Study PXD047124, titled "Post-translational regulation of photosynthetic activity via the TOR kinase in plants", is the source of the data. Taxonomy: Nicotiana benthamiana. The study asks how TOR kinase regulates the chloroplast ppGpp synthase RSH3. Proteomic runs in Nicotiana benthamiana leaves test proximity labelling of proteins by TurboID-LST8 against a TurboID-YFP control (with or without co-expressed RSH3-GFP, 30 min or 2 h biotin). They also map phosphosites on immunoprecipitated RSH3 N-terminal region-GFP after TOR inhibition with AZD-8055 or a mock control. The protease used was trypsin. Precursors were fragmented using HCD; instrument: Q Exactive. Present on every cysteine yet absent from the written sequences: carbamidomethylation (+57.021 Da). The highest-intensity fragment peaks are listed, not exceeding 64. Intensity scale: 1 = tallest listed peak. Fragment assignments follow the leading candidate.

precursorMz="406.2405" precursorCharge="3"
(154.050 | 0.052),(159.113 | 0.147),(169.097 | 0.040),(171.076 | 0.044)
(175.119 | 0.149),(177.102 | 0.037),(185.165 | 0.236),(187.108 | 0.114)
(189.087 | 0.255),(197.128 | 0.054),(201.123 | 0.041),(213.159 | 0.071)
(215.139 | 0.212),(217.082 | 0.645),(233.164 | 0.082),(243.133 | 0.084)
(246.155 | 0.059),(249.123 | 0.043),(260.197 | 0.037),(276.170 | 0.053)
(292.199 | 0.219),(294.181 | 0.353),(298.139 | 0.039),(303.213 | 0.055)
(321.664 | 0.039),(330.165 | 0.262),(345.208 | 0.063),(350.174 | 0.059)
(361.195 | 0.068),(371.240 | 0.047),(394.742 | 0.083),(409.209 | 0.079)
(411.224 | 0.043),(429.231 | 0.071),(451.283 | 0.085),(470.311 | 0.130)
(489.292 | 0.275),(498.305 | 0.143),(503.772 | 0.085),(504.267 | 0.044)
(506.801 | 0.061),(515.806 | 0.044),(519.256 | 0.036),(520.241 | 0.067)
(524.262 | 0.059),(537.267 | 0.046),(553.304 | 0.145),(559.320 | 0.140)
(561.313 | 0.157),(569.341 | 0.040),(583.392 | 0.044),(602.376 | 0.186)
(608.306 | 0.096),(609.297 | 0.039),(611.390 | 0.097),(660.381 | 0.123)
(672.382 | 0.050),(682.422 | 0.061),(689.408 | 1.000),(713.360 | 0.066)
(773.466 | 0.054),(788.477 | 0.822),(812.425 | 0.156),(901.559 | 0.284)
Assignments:
  159.113 a2
  169.097 b2-H2O
  187.108 b2
  189.087 int SE-CO
  201.123 int SI
  215.139 int EI-CO
  217.082 int SE
  243.133 int EI
  298.139 b3-H2O
  303.213 y2
  330.165 int SEI
  345.208 y5(2+)
  394.742 y6(2+)
  411.224 b4-H2O
  429.231 b4
  451.283 y7(2+)
  489.292 y3
  506.801 y8-H2O(2+)
  515.806 y8(2+)
  559.320 y9(2+)
  602.376 y4
  672.382 y5-NH3
  689.408 y5
  788.477 y6
  901.559 y7
Sequences that fit:
  VSEIVSIWRK [almost certain]
Formula: C56H93N15O15
Share of listed intensity explained: 60%
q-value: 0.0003
Measured neutral mass: 1215.700 Da
Order not fixed by the main ion series: R9-K10
Looks chimeric with: LVREIAQDFK, charge 3, m/z 406.90; its peaks: b2 213.159, y2 294.181, y3 409.209, b4 498.305, y4 537.267, y5 608.306, b5 611.390, b6 682.422